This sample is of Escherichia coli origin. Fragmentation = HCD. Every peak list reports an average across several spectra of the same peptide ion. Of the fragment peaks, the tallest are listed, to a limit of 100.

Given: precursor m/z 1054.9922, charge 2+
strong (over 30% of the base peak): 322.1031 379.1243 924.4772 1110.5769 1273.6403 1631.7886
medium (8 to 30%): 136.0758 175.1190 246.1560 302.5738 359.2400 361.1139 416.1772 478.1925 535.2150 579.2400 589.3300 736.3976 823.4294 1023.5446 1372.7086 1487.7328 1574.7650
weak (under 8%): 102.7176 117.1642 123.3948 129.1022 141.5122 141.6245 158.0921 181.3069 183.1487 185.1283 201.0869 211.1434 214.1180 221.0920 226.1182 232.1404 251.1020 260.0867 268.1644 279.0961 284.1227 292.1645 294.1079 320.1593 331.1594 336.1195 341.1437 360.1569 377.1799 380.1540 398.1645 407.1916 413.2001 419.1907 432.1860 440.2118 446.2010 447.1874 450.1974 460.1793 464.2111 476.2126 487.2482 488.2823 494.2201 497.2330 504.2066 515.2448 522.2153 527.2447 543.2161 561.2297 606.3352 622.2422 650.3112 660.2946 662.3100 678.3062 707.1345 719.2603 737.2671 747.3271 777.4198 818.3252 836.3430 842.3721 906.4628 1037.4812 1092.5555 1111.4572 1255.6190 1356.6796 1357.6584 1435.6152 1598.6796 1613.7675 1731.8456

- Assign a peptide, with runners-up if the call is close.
  DY(+43.01)GVGSDVYSVTSFTELAR [0.99]

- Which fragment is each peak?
  379.1243	b3
1273.6403	y11
1110.5769	y10
924.4772	y8
1631.7886	y15
322.1031	b2
478.1925	b4
136.0758	Imm-Y
823.4294	y7
175.1190	y1
1023.5446	y9
1372.7086	y12
1487.7328	y13
1574.7650	y14
589.3300	y5
361.1139	b3-H2O
359.2400	y3
535.2150	b5
736.3976	y6
246.1560	y2
488.2823	y4
836.3430	b8
450.1974	a4
719.2603	b7-H2O
1613.7675	y15-H2O
1255.6190	y11-H2O
737.2671	b7
460.1793	b4-H2O
818.3252	b8-H2O
214.1180	int GVG
260.0867	int GSD
622.2422	b6
251.1020	int YS
294.1079	a2
906.4628	y8-H2O
158.0921	y1-NH3
185.1283	int LA

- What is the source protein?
  Pyruvate dehydrogenase E1 component (aceE, P0AFG8), residues 749 to 767.